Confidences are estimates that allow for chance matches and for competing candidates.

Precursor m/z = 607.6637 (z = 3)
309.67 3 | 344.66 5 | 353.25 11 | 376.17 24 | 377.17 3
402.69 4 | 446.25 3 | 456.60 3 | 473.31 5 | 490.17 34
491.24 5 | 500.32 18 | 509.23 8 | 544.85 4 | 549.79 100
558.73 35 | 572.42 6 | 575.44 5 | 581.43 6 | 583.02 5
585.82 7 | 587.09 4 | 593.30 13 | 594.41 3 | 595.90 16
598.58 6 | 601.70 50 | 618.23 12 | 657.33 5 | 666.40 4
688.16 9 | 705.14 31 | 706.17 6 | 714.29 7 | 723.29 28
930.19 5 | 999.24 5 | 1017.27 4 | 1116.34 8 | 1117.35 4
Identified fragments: 376.17 is y1 +K(tmt); 490.17 is y2 +N; 618.23 is y3 +Q; 309.67 is y3 2+; 705.14 is y4 +S; 353.25 is y4 2+; 402.69 is y5 2+ +V; 446.25 is y6 2+ +S; 714.29 is b4; 930.19 is b6 +SE; 1017.27 is b7 +S; 509.23 is b7 2+; 1116.34 is b8 +V; 558.73 is b8 2+; 688.16 is y4-NH3; 456.60 is b6-H2O 2+; 500.32 is b7-H2O 2+; 549.79 is b8-H2O 2+; 593.30 is b9-H2O 2+; 657.33 is b10-H2O 2+; 601.70 is parent-H2O 3+; 377.17 is y1 isotope; 491.24 is y2 isotope; 706.17 is y4 isotope; 1117.35 is b8 isotope
Hits:
- (tmt)-ENQLSESVSQNK(tmt) (99%)
Modifications: a TMT 6/10/11-plex tag on the N-terminus and a TMT 6/10/11-plex tag on K12
Molecular formula: C70[13C]8H131N19[15N]2O28
Calculated monoisotopic mass: 1819.9682 Da
Backbone bonds with an ion: 7 of 11
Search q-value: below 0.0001
Species: Mus musculus
Precursor neutral mass: 1819.969 Da
Stretches of unproven order: E1-L4, S5-E6

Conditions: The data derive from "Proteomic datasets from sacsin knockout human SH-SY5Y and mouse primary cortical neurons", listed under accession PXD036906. The sample was prepared from Mus musculus. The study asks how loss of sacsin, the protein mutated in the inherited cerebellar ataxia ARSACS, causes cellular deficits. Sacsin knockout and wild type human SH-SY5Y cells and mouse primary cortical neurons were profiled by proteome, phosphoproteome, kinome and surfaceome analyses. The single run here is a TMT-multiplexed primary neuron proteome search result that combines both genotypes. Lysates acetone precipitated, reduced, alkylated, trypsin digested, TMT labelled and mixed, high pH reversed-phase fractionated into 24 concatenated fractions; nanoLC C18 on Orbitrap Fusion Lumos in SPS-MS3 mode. Proteins were subjected to digestion with trypsin. The data were collected using CID fragmentation. Fragment m/z values are accurate only to about 0.5.